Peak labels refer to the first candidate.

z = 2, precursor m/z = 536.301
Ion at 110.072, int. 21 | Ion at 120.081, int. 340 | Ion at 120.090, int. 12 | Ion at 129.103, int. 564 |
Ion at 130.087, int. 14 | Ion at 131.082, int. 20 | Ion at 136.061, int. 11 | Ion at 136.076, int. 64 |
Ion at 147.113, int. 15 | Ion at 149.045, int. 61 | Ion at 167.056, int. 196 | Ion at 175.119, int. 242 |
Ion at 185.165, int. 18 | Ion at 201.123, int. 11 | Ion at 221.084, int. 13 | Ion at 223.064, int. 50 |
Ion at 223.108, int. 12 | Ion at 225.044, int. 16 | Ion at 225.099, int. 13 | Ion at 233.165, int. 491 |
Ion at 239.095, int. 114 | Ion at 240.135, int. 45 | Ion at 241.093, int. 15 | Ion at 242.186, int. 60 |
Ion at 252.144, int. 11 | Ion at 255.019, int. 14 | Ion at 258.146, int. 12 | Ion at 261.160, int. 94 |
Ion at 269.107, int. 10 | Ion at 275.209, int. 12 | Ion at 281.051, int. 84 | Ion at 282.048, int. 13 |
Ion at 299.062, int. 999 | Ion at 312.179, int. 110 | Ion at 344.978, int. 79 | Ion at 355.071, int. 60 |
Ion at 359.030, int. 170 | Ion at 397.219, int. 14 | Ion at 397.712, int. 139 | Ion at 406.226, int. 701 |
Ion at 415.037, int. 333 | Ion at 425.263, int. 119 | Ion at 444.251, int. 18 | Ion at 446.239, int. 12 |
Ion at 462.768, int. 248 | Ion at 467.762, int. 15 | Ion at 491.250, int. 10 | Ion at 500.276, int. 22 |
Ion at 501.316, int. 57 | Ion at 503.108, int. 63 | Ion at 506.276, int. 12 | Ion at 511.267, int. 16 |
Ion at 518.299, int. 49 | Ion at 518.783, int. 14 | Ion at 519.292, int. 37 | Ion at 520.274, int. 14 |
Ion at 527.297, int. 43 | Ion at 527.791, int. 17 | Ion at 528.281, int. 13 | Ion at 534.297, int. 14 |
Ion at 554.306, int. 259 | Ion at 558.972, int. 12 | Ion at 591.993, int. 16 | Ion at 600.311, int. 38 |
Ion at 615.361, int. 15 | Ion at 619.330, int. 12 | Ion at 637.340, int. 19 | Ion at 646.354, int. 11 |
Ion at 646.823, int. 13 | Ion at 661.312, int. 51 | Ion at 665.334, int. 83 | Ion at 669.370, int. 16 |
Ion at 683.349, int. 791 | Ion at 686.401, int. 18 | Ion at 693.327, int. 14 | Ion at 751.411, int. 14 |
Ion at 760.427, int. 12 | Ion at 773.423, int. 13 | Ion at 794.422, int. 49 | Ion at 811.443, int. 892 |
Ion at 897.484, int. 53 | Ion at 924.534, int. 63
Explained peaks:
y(1): 175.119
y(2): 312.179
y(3): 425.263
y(4): 554.306
y(5): 683.349
y(6): 811.443
y(6)^2: 406.226
y(7): 924.534
y(7)^2: 462.768
b(2): 261.160
b(4): 518.299
b(6): 760.427
b(7): 897.484
y(5)-H2O: 665.334
y(6)-NH3: 794.422
y(6)-H2O^2: 397.219
y(6)-NH3^2: 397.712
a(2): 233.165
precursor-H2O^2: 527.297
precursor-NH3^2: 527.791
KE-H2O internal: 240.135
LK internal: 242.186
KE internal: 258.146
LKEE internal: 500.276
imm H: 110.072
imm F: 120.081
Likeliest peptide: FLKEELHR
Match confidence: confident
Modified residues: none
Intensity explained: 58%
Bonds covered: 7 of 7
Source protein: Guanine nucleotide exchange factor for Rab-3A (RAB3IL1, Q8TBN0)
Position in protein: 78-85
Species: Homo sapiens
Neutral mass: 1070.587 Da
Residues the ladder does not order: none

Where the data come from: The biological material was derived from Homo sapiens. Ion dissociation was performed by HCD.